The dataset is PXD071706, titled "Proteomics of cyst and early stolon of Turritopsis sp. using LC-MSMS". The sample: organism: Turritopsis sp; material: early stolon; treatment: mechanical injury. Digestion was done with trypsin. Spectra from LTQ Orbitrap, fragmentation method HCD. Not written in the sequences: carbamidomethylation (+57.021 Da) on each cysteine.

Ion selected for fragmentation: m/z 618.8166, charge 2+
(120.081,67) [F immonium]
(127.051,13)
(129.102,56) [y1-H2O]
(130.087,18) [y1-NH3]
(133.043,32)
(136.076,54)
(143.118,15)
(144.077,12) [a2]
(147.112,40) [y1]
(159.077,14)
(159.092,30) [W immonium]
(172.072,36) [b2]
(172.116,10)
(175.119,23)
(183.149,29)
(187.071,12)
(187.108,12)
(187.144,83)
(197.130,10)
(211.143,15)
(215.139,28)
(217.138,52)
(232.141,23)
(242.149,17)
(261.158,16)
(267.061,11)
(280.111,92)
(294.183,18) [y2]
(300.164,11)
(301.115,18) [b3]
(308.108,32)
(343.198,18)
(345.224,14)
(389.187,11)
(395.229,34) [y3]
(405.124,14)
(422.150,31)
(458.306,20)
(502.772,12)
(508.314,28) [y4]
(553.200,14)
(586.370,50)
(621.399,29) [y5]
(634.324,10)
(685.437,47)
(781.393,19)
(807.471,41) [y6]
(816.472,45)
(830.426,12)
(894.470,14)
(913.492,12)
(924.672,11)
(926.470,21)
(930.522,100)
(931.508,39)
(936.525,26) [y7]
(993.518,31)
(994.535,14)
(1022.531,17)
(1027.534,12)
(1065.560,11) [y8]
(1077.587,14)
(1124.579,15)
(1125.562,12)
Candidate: NGEEWLITFK
ID confidence: 99%
Calculated mass: 1235.6186 Da | Intensity explained: 27% | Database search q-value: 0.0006 | Precursor neutral mass: 1235.619 Da